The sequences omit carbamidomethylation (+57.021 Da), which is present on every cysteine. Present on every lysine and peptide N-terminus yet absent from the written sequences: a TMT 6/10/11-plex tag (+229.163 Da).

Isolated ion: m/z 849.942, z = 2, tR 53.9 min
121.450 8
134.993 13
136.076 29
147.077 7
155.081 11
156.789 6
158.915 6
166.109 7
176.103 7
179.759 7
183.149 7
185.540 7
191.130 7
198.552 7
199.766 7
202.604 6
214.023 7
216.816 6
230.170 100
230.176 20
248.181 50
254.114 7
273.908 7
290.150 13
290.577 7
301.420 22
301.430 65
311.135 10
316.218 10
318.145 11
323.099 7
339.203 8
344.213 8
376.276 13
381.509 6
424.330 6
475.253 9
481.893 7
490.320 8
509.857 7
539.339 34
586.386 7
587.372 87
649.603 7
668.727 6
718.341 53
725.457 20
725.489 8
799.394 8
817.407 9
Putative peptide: NMQDVVEDYK [99%]
Molecular formula: C68[13C]8H121N15[15N]2O24S
Monoisotopic mass: 1697.8700 Da
Explained intensity: 34%
From protein: Keratin, type II cytoskeletal 1b (Krt77, Q6IFZ6)
Location: 245-254
Species: Mus musculus
Precursor neutral mass: 1697.869 Da
Residues the ladder does not order: Q3-D4, V6-D8
Explained peaks: 230.170 whole tag | 718.341 b4 | 539.339 y2 | 136.076 imm. Y | 376.276 y1 | 316.218 a1 | 817.407 b5 | 475.253 b2 | 344.213 b1 | 799.394 b5-H2O

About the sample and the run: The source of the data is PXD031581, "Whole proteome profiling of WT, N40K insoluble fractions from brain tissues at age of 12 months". The origin of the sample is Mus musculus. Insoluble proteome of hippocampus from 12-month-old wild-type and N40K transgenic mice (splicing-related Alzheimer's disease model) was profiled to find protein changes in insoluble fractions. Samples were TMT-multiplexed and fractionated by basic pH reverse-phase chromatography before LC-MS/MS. Conditions of this sample: run type: fraction series; material: hippocampus; time: 12 months of age; extract: RIPA-insoluble fraction (8 M urea, 2% SDS); tmt mix: wild type and N40K transgenic; fraction: 34. Digestion of the proteins employed trypsin. How were the spectra acquired? On Q Exactive HF, using HCD.